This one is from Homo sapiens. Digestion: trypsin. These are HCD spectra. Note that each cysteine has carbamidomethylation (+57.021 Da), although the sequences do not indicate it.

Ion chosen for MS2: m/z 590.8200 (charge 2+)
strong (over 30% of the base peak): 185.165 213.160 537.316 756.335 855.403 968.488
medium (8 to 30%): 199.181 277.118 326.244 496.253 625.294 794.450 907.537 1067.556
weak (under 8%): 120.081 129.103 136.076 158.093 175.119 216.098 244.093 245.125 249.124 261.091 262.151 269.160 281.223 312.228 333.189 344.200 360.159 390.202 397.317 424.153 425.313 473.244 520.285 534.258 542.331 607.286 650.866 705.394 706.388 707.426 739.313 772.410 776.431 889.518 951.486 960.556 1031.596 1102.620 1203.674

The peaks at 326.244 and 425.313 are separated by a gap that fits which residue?
That is a gap of 99.069, so it matches valine (V) (residue mass 99.068).

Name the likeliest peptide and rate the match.
IVIVMEYASR
Assignment confidence: 90%

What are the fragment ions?
Imm-Y (136.076), y1-NH3+ (158.093), y1+ (175.119), a2+ (185.165), b2+ (213.160), y2-NH3+ (245.125), int ME (261.091), y2+ (262.151), int VIV (312.228), b3+ (326.244), y3+ (333.189), int IVM (344.200), int VME (360.159), a4+ (397.317), int MEY (424.153), b4+ (425.313), int IVME (473.244), y4+ (496.253), y5-H2O+ (607.286), y5+ (625.294), y6-NH3+ (739.313), y6+ (756.335), y7+ (855.403), y8+ (968.488), y9+ (1067.556)

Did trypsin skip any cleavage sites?
It has none.